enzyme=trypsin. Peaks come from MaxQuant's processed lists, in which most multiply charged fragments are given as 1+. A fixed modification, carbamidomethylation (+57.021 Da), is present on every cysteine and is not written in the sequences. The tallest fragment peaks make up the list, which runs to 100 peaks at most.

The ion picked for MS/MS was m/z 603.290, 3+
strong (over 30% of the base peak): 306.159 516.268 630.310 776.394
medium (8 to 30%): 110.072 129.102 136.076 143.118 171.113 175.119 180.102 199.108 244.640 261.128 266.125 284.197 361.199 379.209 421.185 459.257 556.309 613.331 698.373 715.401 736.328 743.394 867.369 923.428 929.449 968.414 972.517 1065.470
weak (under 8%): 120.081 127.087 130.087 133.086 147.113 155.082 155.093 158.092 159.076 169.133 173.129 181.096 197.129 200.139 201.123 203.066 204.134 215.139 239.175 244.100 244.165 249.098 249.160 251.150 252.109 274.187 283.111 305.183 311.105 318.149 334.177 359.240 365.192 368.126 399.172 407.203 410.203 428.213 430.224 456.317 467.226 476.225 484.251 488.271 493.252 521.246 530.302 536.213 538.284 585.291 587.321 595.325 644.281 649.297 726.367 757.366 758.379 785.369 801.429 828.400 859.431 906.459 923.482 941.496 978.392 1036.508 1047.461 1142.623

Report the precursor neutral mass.
The m/z less the proton mass (1.00728), all multiplied by 3, is 1806.848 Da.

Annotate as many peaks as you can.
175.119 = y1 +R | 306.159 = y2 +M | 421.185 = y3 +D | 536.213 = y4 +D | 649.297 = y5 +L | 736.328 = y6 +S | 867.369 = y7 +M | 968.414 = y8 +T | 1065.470 = y9 +P | 266.125 = b2 +HQ | 379.209 = b3 +L | 516.268 = b4 +H | 630.310 = b5 +N | 743.394 = b6 +L | 941.496 = b8 +PT | 158.092 = y1-NH3 | 1047.461 = y9-H2O | 249.098 = b2-NH3 | 361.199 = b3-H2O | 726.367 = b6-NH3 | 923.482 = b8-H2O | 488.271 = a4 | 715.401 = a6 | 171.113 = int. PT-CO | 173.129 = int. SL-CO | 181.096 = int. PT-H2O | 199.108 = int. PT | 201.123 = int. SL | 251.150 = int. LH | 252.109 = int. HN | 365.192 = int. LHN | 493.252 = int. QLHN | 110.072 = immonium H

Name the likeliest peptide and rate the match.
HQLHNLPTMSLDDMR, confident, 99%

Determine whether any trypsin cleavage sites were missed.
Zero.

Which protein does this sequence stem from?
Nuclear pore complex protein Nup205 (LOC118262744, A0A9R0CV45, Spodoptera frugiperda), residues 1757 to 1771; number of other genes with the same peptide: 2.